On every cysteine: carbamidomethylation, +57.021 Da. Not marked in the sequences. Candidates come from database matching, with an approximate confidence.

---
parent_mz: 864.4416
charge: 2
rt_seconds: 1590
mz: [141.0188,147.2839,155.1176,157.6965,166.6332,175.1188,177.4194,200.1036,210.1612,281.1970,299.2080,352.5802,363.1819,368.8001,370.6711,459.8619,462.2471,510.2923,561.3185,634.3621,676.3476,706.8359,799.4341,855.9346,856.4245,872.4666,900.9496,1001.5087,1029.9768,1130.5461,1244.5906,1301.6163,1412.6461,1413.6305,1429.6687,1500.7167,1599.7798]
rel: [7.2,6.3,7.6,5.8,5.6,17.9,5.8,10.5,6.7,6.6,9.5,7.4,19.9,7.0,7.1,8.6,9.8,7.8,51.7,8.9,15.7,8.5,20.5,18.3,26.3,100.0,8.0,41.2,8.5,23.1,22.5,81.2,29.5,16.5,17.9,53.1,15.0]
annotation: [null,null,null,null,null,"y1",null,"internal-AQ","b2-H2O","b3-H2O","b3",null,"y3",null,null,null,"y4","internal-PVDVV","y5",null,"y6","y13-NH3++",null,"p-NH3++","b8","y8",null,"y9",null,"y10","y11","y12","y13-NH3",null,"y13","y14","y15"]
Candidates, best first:
#1 KVAQGNEEPVDVVGMR [99%]
Calculated monoisotopic mass: 1726.8672 Da
Precursor mass error: +0.8 ppm
Matched intensity: 82%
Cleavages seen: 13 of 15
Protein match: Carboxyl-terminal processing peptidase-1 (Fjoh_1430, A5FK03)
Organism: Flavobacterium johnsoniae
Observed mass: 1726.869 Da

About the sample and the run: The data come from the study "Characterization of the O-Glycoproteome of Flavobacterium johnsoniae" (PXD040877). The sample comes from Flavobacterium johnsoniae UW101. Conditions of this sample: strain: UW101; extract: SDS-PAGE gel bands, trypsin digest. The proteins were cleaved with trypsin. Instrument of acquisition: Orbitrap Fusion Lumos.